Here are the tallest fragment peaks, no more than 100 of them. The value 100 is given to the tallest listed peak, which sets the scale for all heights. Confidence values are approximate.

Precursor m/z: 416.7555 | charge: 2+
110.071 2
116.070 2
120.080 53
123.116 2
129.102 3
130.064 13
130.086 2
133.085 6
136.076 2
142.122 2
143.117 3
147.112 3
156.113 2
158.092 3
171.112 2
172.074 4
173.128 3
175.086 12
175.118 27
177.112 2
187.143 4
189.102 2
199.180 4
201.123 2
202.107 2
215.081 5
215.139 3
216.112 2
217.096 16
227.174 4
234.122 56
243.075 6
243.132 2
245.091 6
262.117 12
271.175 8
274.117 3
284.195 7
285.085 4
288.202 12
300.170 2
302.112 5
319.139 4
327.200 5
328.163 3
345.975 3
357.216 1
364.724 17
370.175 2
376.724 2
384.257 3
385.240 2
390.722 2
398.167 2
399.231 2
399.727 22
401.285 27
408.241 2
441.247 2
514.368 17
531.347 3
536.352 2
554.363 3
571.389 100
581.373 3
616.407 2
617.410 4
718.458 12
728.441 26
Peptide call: NFGLLIR, probability 0.99
Mods: none; Elemental formula: C39H65N11O9; Theoretical neutral mass: 831.4967 Da; Explained intensity: 63%; Species: Dictyostelium discoideum; Observed mass: 831.496 Da
Ion assignments: 571.389 -> y(5); 234.122 -> a(2); 120.080 -> F immonium; 401.285 -> y(3); 175.118 -> y(1); 514.368 -> y(4); 718.458 -> y(6); 288.202 -> y(2); 262.117 -> b(2); 271.175 -> y(2)-NH3; 284.195 -> GLL internal; 245.091 -> b(2)-NH3; 302.112 -> b(3)-NH3; 319.139 -> b(3); 199.180 -> LL-CO internal; 227.174 -> LL internal; 143.117 -> GL-CO internal; 384.257 -> y(3)-NH3; 158.092 -> y(1)-NH3; 554.363 -> y(5)-NH3; 408.241 -> precursor-NH3^2; 171.112 -> GL internal

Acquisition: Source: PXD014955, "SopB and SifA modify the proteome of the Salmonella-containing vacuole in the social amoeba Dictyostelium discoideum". Organisms in this study: Dictyostelium discoideum and Salmonella enterica subsp. enterica serovar Typhimurium str. 14028S. Recorded for this sample: fraction: gel slice 3. The digest was prepared with trypsin. Setup: Q Exactive, HCD.